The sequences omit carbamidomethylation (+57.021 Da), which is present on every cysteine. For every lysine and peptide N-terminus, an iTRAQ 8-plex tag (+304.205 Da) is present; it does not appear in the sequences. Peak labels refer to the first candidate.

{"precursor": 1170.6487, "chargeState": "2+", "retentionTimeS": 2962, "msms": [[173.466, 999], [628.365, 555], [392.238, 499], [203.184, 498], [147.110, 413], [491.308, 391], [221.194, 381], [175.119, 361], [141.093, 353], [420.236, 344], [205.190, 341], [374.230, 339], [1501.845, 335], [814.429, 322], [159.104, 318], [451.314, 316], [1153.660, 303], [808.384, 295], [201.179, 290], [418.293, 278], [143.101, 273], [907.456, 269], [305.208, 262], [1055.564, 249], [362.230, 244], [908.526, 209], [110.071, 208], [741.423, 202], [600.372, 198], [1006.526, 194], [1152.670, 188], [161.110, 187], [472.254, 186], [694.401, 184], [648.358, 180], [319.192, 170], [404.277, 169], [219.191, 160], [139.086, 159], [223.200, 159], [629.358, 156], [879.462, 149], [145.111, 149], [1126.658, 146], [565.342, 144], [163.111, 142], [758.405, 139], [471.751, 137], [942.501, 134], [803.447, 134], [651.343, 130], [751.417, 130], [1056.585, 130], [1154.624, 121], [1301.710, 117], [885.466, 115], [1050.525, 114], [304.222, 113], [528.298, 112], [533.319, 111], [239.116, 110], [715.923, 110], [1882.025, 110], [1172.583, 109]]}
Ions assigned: y1+ +K = 451.314, y3+ +EN = 694.401, y5+ +TL = 908.526, b1+ +S = 392.238, b2+ +V = 491.308, b3+ +H = 628.365, b5+ +AD = 814.429, b6+ +A = 885.466, b8+ +GI = 1055.564, b10-H2O++ = 651.343, b12-H2O++ = 758.405, b14-H2O++ = 879.462, a3+ = 600.372, H immonium = 110.071, cleaved tag = 305.208
Peptide: SVHADAGIYTITLENK
How sure: near certain, 99%
Mods: only the fixed ones; Calculated monoisotopic mass: 2339.2946 Da; Error: -5.0 ppm; Bonds covered: 9 of 15; Precursor neutral mass: 2339.283 Da

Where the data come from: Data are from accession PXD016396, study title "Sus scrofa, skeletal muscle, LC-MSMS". Sample source (organism): Sus scrofa domesticus. Recorded for this sample: run type: fraction series; strain: Duroc x Landrace x Large White crossbred; material: longissimus dorsi skeletal muscle; multiplexed diets: control (1.31% lysine), lysine deficiency (0.83% lysine), lysine rescue, pooled reference; fraction: 14. For digestion, trypsin was used. Instrument = Orbitrap Fusion; fragmentation = HCD.